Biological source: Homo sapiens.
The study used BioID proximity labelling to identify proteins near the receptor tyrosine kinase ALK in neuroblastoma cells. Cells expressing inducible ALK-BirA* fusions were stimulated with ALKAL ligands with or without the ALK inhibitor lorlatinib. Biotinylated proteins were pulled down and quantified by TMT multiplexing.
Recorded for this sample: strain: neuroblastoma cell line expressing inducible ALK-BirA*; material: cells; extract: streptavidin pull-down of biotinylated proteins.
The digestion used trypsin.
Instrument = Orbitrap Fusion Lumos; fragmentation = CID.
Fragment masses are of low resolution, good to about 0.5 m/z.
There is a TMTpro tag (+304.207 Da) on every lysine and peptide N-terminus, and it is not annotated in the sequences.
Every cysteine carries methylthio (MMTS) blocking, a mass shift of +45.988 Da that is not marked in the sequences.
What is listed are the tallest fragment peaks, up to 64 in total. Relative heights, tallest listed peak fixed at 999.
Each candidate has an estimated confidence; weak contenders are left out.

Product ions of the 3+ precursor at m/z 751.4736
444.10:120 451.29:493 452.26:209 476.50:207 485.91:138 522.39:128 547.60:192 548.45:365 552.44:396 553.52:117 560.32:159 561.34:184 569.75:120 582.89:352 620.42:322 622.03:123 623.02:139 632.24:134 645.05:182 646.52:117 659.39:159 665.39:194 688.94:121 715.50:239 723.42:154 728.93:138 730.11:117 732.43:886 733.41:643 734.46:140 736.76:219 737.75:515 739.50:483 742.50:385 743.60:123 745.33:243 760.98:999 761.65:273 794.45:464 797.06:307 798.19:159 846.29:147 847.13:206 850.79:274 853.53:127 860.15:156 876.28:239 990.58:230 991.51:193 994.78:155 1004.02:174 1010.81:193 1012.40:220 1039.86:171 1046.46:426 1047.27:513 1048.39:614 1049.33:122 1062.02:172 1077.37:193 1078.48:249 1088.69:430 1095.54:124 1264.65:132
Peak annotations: 451.29 y_1 | 452.26 y_1 isotope | 548.45 y_2 | 582.89 y_5++ | 646.52 b_3 | 688.94 y_7++ | 732.43 y_4 | 760.98 b_8++ | 876.28 b_5 | 1088.69 b_7
Top candidate: LEVTEIVKPSPK
Confidence: 99%
Also possible: none close
Modified residues: only the fixed ones; Molecular formula: C85[13C]21H181N17[15N]6O28; Error: +0.7 ppm; Bond coverage: 6 of 11; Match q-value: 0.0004; Species: Homo sapiens; Measured neutral mass: 2251.399 Da; Residues the ladder does not order: L1-V3, T4-E5, I6-V7, P9-S10